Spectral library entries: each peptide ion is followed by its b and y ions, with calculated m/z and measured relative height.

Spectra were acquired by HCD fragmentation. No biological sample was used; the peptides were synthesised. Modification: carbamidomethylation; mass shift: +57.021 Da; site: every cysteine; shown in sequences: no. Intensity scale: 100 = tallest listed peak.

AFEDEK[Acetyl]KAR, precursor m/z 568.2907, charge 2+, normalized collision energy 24
175.119; 20 <y1>
219.113; 61 <b2>
246.156; 16 <y2>
337.203; 8 <y5++>
348.155; 7 <b3>
374.251; 18 <y3>
394.717; 20 <y6++>
459.238; 91 <y7++>
463.182; 5 <b4>
532.772; 91 <y8++>
544.357; 24 <y4>
673.399; 30 <y5>
788.426; 63 <y6>
917.469; 100 <y7>

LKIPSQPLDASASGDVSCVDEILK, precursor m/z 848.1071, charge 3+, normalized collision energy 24
147.113; 9 <y1>
242.186; 19 <b2>
260.197; 11 <y2>
270.181; 5 <b5++>
355.270; 17 <b3>
373.281; 5 <y3>
382.737; 2 <b7++>
438.728; 3 <y7++>
452.323; 1 <b4>
482.244; 6 <y8++>
496.792; 2 <b9++>
502.324; 5 <y4>
531.779; 4 <y9++>
532.311; 5 <b10++>
575.827; 5 <b11++>
611.346; 10 <b12++>
617.350; 17 <y5>
617.803; 3 <y11++>
654.862; 16 <b13++>
661.319; 12 <y12++>
667.414; 21 <b6>
683.372; 6 <b14++>
696.837; 3 <y13++>
716.419; 10 <y6>
740.353; 2 <y14++>
740.886; 36 <b15++>
775.872; 3 <y15++>
790.420; 24 <b16++>
833.936; 6 <b17++>
876.450; 25 <y7>
877.551; 4 <b8>
938.454; 18 <y18++>
963.482; 100 <y8>
992.578; 6 <b9>
1020.999; 4 <b20++>
1045.999; 1 <y20++>
1062.550; 19 <y9>
1085.520; 7 <b21++>
1094.526; 14 <y21++>
1142.062; 5 <b22++>
1150.647; 6 <b11>
1151.068; 7 <y22++>
1177.577; 15 <y10>
1198.604; 1 <b23++>
1221.684; 10 <b12>
1234.598; 27 <y11>
1308.716; 5 <b13>
1321.630; 24 <y12>
1365.737; 1 <b14>
1392.667; 6 <y13>
1479.700; 4 <y14>
1480.764; 7 <b15>
1579.833; 4 <b16>

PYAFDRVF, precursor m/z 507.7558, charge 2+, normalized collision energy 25
166.086; 6 <y1>
261.123; 33 <b2>
332.160; 14 <b3>
375.682; 4 <b6++>
421.256; 4 <y3>
425.216; 9 <b7++>
459.229; 3 <y7++>
479.229; 2 <b4>
536.283; 8 <y4>
594.256; 2 <b5>
683.351; 25 <y5>
750.357; 2 <b6>
754.388; 100 <y6>
849.425; 3 <b7>
917.452; 44 <y7>

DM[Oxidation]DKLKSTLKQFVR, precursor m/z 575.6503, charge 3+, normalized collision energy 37
175.119; 54 <y1>
263.070; 12 <b2>
274.187; 9 <y2>
339.208; 22 <y5++>
378.097; 7 <b3>
395.750; 5 <y6++>
417.705; 1 <b7++>
421.256; 38 <y3>
446.274; 3 <y7++>
489.790; 10 <y8++>
506.192; 4 <b4>
549.314; 100 <y4>
553.838; 16 <y9++>
588.818; 2 <b10++>
610.380; 17 <y10++>
619.276; 6 <b5>
652.848; 2 <b11++>
674.427; 10 <y11++>
677.409; 59 <y5>
731.941; 15 <y12++>
747.371; 4 <b6>
790.493; 17 <y6>
891.541; 7 <y7>
978.573; 23 <y8>
1106.668; 6 <y9>

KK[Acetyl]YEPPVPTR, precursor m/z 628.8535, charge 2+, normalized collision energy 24
175.119; 6 <y1>
299.208; 30 <b2>
373.219; 23 <y3>
462.271; 10 <b3>
564.806; 30 <y9++>
569.341; 6 <y5>
591.314; 39 <b4>
666.393; 100 <y6>
688.366; 2 <b5>
795.436; 21 <y7>
884.488; 16 <b7>
958.499; 67 <y8>
1082.588; 2 <b9>
1128.605; 31 <y9>

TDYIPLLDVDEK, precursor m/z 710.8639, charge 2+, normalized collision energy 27
217.082; 9 <b2>
380.145; 54 <b3>
391.182; 1 <y3>
464.753; 8 <y8++>
490.251; 2 <y4>
493.229; 8 <b4>
521.295; 1 <y9++>
605.278; 3 <y5>
718.362; 3 <y6>
831.446; 2 <y7>
928.499; 100 <y8>
1041.583; 5 <y9>
1204.646; 4 <y10>

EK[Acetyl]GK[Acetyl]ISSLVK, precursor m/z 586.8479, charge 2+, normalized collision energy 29
147.113; 51 <y1>
246.181; 21 <y2>
300.155; 3 <b2>
527.282; 22 <b4>
533.329; 26 <y5>
640.366; 14 <b5>
646.413; 25 <y6>
814.430; 10 <b7>
816.519; 13 <y7>
873.540; 100 <y8>
927.515; 15 <b8>

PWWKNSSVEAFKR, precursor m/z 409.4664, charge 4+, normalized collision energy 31
175.119; 100 <y1>
225.645; 10 <y3++>
261.163; 26 <y4++>
284.139; 61 <b2>
303.214; 35 <y2>
325.685; 19 <y5++>
375.219; 23 <y6++>
389.216; 7 <y10+++>
418.735; 23 <y7++>
450.282; 49 <y3>
451.242; 8 <y11+++>
462.251; 43 <y8++>
493.248; 7 <b8++>
513.269; 13 <y12+++>
519.272; 25 <y9++>
521.319; 74 <y4>
583.320; 30 <y10++>
650.362; 78 <y5>
676.359; 13 <y11++>
749.430; 23 <y6>
836.462; 16 <y7>
923.495; 7 <y8>
1037.537; 7 <y9>

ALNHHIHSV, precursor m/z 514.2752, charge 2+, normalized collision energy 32
118.086; 9 <y1>
185.128; 38 <b2>
205.118; 60 <y2>
228.134; 7 <y4++>
299.171; 8 <b3>
342.177; 88 <y3>
365.193; 27 <y6++>
412.220; 68 <b7++>
422.215; 43 <y7++>
436.230; 28 <b4>
455.261; 20 <y4>
455.736; 49 <b8++>
478.757; 23 <y8++>
573.289; 91 <b5>
592.320; 52 <y5>
686.373; 100 <b6>
729.379; 28 <y6>
823.432; 17 <b7>
843.422; 40 <y7>